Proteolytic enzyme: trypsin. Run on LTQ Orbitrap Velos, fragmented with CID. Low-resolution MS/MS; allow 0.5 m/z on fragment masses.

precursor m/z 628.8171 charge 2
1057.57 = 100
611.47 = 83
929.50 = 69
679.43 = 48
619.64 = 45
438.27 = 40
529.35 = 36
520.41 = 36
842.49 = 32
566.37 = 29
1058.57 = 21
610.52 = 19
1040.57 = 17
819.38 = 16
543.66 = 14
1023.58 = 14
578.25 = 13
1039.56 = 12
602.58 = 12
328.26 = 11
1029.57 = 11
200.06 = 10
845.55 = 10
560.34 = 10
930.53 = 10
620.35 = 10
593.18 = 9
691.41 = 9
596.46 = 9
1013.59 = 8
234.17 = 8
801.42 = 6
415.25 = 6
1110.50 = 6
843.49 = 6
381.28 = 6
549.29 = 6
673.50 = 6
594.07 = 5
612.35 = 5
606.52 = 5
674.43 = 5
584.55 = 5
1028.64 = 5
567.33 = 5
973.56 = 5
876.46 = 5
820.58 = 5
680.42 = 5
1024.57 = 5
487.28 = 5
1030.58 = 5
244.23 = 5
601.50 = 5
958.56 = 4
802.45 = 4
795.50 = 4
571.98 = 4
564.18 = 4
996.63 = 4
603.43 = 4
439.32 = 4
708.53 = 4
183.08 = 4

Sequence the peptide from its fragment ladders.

The 2+ precursor at m/z 628.8171 corresponds to a neutral mass of 1255.620 Da.

y series, C-terminal residue first, counted from water plus a proton (19.018):
y2 234.17: +215.15 = maybe K/Q + S, or N + T; order not shown
y3 381.28: +147.11 = F
y4 438.27: +56.99 = G
y5 566.37: +128.10 = K/Q
y6 679.43: +113.06 = L/I
y7 842.49: +163.06 = Y
y8 929.50: +87.01 = S
y9 1057.57: +128.07 = K/Q
Gap from the last y ion to MH+: 199.06 = maybe A + K/Q; order not shown

In the b series, reading runs from the N-terminus and begins at a proton (1.007):
b2 200.06: +199.05 = maybe A + K/Q; order not shown
b3 328.26: +128.20 = K/Q
b4 415.25: +86.99 = S
b5 578.25: +163.00 = Y
b6 691.41: +113.16 = L/I
b7 819.38: +127.97 = K/Q
b8 876.46: +57.08 = G
b9 1023.58: +147.12 = F
b10 1110.50: +86.92 = S
Final b -> MH+ less water: 128.12 = K/Q

Partial sequence: {199.05}(K/Q)SYL(K/Q)GFS(K/Q). I and L are not distinguished.

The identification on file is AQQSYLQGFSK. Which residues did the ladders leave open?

AQ accounts for the 199.05 gap (calc. 199.096).
Calculated mass 1255.620 Da; observed 1255.620 Da.

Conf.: high
Peak identities: b_2-NH3 183.08, b_2 200.06, y_2 234.17, b_3 328.26, y_3 381.28, b_4 415.25, y_4 438.27, y_4 M+1 439.32, y_9-H2O²⁺ 520.41, y_9²⁺ 529.35, y_5-NH3 549.29, b_5-H2O 560.34, y_5 566.37, y_5 M+1 567.33, b_5 578.25, prec-H2O²⁺ 619.64, b_6-H2O 673.50, y_6 679.43, y_6 M+1 680.42, b_6 691.41, b_7-H2O 801.42, b_7 819.38, b_7 M+1 820.58, y_7 842.49, y_7 M+1 843.49, b_8 876.46, y_8 929.50, y_8 M+1 930.53, b_9 1023.58, b_9 M+1 1024.57, y_9-H2O 1039.56, y_9-NH3 1040.57, y_9 1057.57, y_9 M+1 1058.57, b_10 1110.50